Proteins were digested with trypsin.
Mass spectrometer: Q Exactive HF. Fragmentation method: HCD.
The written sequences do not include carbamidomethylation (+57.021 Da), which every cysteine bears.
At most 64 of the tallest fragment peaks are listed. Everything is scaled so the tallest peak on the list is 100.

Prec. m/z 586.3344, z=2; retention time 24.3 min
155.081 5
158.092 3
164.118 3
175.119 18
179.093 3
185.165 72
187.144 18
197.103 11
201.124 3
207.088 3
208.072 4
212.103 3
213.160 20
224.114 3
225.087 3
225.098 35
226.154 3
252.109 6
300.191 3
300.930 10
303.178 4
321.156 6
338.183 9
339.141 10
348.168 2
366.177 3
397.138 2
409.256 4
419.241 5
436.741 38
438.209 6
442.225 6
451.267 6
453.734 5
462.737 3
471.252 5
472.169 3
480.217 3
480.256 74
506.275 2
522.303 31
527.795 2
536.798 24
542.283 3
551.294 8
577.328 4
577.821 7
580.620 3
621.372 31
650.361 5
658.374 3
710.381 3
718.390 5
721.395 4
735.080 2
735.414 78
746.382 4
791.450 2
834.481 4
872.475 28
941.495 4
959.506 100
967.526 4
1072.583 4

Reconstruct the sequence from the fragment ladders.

Taking the precursor at m/z 586.3344 with its charge of 2+, we get a neutral mass of 1170.654 Da.

y ladder, read from the C-terminal end, beginning with water plus a proton (19.018):
y1 175.119: +156.101 = R
y2 338.183: +163.064 = Y
y3 451.267: +113.084 = L/I
y4 522.303: +71.036 = A
y5 621.372: +99.069 = V
y6 735.414: +114.042 = N
y7 872.475: +137.061 = H
y8 959.506: +87.031 = S
y9 1072.583: +113.077 = L/I
Subtract the last y ion from the whole peptide (MH+): 99.08 = V

Here is the b series, read from the N-terminus and starting from a proton (1.007):
b2 213.160: +212.153 = possibly L/I + V
b3 300.191: +87.031 = S
b5 551.294: +251.103 = possibly H + N
b6 650.361: +99.067 = V
b7 721.395: +71.034 = A
b8 834.481: +113.086 = L/I
Difference between MH+ less water and the last b ion: 319.17 = possibly R + Y

With a calculated mass of 1170.651 Da, VISHNVAIYR is the matched peptide. The masses do not tell L from I, so that choice is not read from the ladders.

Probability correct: 99%
Assignments: y1 175.119, y2 338.183, y3 451.267, y4 522.303, y5 621.372, y6 735.414, y7 872.475, y7^2+ 436.741, y8 959.506, y8^2+ 480.256, y9 1072.583, y9^2+ 536.798, b2 213.160, b3 300.191, b5 551.294, b6 650.361, b7 721.395, b8 834.481, y1-NH3 158.092, y2-NH3 321.156, y6-NH3 718.390, y8-H2O 941.495, y8-H2O^2+ 471.252, y9-H2O^2+ 527.795, b4-H2O 419.241, a2 185.165, parent-H2O^2+ 577.328, parent-NH3^2+ 577.821, int(SH-CO) 197.103, int(IS) 201.124, int(SH-H2O) 207.088, int(HN-CO) 224.114, int(SH) 225.098, int(HN) 252.109, int(SHN) 339.141, int(SHNV) 438.209